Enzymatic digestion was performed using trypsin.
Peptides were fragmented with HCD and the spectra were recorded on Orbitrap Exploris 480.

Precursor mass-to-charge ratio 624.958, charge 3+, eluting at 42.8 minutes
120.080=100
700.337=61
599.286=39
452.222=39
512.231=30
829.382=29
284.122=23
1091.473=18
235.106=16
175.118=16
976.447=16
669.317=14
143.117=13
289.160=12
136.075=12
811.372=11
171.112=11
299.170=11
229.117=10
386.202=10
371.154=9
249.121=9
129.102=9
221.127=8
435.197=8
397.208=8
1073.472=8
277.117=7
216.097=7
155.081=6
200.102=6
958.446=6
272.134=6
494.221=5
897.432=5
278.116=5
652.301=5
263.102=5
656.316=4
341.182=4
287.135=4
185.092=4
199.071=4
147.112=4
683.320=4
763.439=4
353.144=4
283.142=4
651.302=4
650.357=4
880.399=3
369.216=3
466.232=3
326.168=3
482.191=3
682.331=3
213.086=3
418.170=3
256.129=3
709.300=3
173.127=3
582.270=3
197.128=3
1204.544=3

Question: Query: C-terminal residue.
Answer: Arginine (R).

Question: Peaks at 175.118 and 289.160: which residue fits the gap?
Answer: The interval measures 114.042 and matches asparagine (N), residue mass 114.043.

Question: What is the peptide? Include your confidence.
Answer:
* VAQSPGEIDFETFYNR - secure, 99%

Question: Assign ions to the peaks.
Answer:
m/z 120.080: imm(F)
m/z 136.075: imm(Y)
m/z 143.117: a2
m/z 155.081: int. PG
m/z 171.112: b2
m/z 175.118: y1
m/z 185.092: int. SP
m/z 200.102: int. AQ
m/z 216.097: int. QS
m/z 221.127: int. TF-CO
m/z 229.117: int. ID
m/z 235.106: int. DF-CO
m/z 249.121: int. TF
m/z 263.102: int. DF
m/z 272.134: y2-NH3
m/z 277.117: int. FE
m/z 284.122: int. PGE
m/z 287.135: int. AQS
m/z 289.160: y2
m/z 299.170: b3
m/z 371.154: int. SPGE
m/z 386.202: b4
m/z 397.208: int. PGEI
m/z 435.197: y3-NH3
m/z 452.222: y3
m/z 512.231: int. PGEID
m/z 582.270: y4-NH3
m/z 599.286: y4
m/z 651.302: b7-H2O
m/z 669.317: b7
m/z 682.331: y5-H2O
m/z 700.337: y5
m/z 811.372: y6-H2O
m/z 829.382: y6
m/z 880.399: b9-NH3
m/z 897.432: b9
m/z 976.447: y7
m/z 1073.472: y8-H2O
m/z 1091.473: y8

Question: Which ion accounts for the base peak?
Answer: m/z 120.080 = imm(F); the immonium ion of phenylalanine.

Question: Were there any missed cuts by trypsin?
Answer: It has none.

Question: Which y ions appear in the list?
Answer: y1, y2, y3, y4, y5, y6, y7 and y8.